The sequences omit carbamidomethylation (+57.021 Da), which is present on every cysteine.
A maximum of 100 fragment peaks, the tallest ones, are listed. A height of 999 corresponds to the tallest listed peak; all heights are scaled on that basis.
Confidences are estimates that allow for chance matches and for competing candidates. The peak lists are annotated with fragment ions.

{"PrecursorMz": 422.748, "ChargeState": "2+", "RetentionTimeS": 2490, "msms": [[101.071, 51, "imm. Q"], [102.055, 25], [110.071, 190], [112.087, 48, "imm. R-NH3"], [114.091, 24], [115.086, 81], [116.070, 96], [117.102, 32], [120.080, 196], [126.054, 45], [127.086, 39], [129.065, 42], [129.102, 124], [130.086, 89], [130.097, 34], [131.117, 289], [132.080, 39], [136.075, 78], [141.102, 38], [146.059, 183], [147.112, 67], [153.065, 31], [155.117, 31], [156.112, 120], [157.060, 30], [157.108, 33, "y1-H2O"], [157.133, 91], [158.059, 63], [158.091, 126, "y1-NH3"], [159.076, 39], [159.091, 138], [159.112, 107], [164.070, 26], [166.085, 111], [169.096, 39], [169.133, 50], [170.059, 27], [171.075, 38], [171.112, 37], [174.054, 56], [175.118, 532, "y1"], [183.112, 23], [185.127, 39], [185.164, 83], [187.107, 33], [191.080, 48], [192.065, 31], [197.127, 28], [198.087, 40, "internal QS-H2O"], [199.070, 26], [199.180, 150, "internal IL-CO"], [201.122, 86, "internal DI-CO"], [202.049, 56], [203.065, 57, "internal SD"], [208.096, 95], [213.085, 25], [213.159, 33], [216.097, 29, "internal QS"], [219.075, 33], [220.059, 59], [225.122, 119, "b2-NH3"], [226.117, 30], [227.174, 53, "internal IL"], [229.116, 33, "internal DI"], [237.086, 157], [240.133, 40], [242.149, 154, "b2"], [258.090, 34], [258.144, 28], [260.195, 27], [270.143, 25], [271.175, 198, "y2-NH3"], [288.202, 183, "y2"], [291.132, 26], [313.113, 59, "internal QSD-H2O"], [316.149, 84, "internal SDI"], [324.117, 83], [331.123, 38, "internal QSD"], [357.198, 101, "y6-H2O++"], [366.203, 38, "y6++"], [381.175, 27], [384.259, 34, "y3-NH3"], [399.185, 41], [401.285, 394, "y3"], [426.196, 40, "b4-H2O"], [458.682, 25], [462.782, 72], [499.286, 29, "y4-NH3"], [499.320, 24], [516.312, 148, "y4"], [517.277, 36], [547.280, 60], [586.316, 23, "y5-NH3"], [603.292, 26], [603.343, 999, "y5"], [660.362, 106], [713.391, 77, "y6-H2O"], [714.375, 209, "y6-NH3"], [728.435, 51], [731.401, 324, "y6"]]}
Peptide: IQSDILR
Estimated confidence: 99%
Calculated monoisotopic mass: 843.4814 Da
Cleavages seen: 6 of 6
Stretches of unproven order: none

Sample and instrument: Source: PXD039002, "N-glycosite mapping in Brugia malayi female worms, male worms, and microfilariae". The sample material stems from Brugia malayi. Proteins were digested with trypsin. Mass spectrometer Q Exactive, fragmentation HCD.